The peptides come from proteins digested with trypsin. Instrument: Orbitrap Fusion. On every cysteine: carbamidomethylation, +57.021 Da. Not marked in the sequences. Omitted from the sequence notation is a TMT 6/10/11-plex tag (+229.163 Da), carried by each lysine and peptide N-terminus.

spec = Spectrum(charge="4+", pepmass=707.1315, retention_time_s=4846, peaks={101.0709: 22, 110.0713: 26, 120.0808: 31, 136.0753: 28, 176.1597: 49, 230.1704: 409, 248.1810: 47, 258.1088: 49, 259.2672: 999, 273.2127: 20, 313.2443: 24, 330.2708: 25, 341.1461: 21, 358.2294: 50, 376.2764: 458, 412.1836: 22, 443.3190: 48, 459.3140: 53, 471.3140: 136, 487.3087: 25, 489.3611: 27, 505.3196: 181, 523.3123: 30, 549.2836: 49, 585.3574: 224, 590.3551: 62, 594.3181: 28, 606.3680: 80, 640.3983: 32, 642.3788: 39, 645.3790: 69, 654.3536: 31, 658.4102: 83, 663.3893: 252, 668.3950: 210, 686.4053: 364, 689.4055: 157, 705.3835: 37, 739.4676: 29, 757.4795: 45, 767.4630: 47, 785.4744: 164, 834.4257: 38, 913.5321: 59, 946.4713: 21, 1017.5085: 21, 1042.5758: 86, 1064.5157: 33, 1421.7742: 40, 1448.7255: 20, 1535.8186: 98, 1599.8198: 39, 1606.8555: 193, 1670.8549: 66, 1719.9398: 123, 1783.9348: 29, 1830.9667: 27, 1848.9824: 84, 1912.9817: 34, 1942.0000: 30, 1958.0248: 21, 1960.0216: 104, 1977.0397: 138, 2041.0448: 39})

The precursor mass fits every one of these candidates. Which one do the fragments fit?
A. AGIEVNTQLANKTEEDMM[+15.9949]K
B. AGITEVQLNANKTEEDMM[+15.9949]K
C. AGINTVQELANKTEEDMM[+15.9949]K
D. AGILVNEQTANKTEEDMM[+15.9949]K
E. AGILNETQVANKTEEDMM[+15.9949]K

Final answer: C, AGINTVQELANKTEEDMM[+15.9949]K.

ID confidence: 0.95
Other possibilities: AGINTVQELANKTEEDM[+15.9949]MK, 0.05
Peak annotations (top candidate): 101.0709 [imm(Q)], 230.1704 [tag ion], 273.2127 [a1], 358.2294 [b2], 376.2764 [y1], 443.3190 [a3], 459.3140 [y2-CH4SO], 471.3140 [b3], 523.3123 [y2], 585.3574 [b4], 590.3551 [y3-CH4SO], 654.3536 [y3], 658.4102 [a5], 668.3950 [b5-H2O], 686.4053 [b5], 705.3835 [y4-CH4SO], 757.4795 [a6], 767.4630 [b6-H2O], 785.4744 [b6], 834.4257 [y5-CH4SO], 913.5321 [b7], 1042.5758 [b8], 1064.5157 [y7-CH4SO], 1421.7742 [y8-CH4SO], 1535.8186 [y9-CH4SO], 1599.8198 [y9], 1606.8555 [y10-CH4SO], 1670.8549 [y10], 1719.9398 [y11-CH4SO], 1783.9348 [y11], 1848.9824 [y12-CH4SO], 1912.9817 [y12], 1977.0397 [y13-CH4SO], 2041.0448 [y13]